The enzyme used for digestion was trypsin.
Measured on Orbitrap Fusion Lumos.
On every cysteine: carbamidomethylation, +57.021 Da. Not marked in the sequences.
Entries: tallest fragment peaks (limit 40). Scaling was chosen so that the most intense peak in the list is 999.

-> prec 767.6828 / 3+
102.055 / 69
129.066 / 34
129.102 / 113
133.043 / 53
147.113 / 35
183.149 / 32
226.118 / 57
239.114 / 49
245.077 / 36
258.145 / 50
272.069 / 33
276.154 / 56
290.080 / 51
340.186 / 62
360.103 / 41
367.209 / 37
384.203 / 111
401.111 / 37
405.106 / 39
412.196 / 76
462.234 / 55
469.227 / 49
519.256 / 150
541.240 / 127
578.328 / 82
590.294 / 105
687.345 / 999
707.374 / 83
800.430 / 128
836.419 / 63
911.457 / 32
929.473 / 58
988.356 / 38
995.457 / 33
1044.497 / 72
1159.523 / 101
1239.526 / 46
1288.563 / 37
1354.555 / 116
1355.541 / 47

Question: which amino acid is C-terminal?
Lysine (K)

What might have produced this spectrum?
1) QQKPLEECEDDELPAGWEK (confidence 99%)

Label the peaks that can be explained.
y6 = 687.345, y4 = 519.256, y7 = 800.430, int PAGWE = 541.240, b11-H2O = 1354.555, y1-H2O = 129.102, y5 = 590.294, y10 = 1159.523, b6-NH3 = 707.374, b5-NH3 = 578.328, int PAGW = 412.196, y9 = 1044.497, imm. E = 102.055, b7-NH3 = 836.419, int PLE = 340.186, y8 = 929.473, int PAG = 226.118, y2 = 276.154, y3 = 462.234, imm. C(cam) = 133.043, int EC = 290.080, y2-H2O = 258.145, b2-H2O = 239.114, int PLEE = 469.227, b11-NH3 = 1355.541, b10-H2O = 1239.526, int EDD = 360.103, int CED = 405.106, y11 = 1288.563, b3-H2O = 367.209, int ED = 245.077, y1 = 147.113, int AG = 129.066, b8-H2O = 995.457, int EC-H2O = 272.069, y8-H2O = 911.457

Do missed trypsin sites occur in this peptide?
It has none.

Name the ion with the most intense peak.
Ion: y6. m/z: 687.345. Corresponds to the last 6 residues (PAGWEK), charge 1+.

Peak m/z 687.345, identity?
m/z 687.345 represents y6, namely the last 6 residues (PAGWEK), charge 1+.

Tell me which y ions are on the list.
y1, y2, y3, y4, y5, y6, y7, y8, y9, y10 and y11.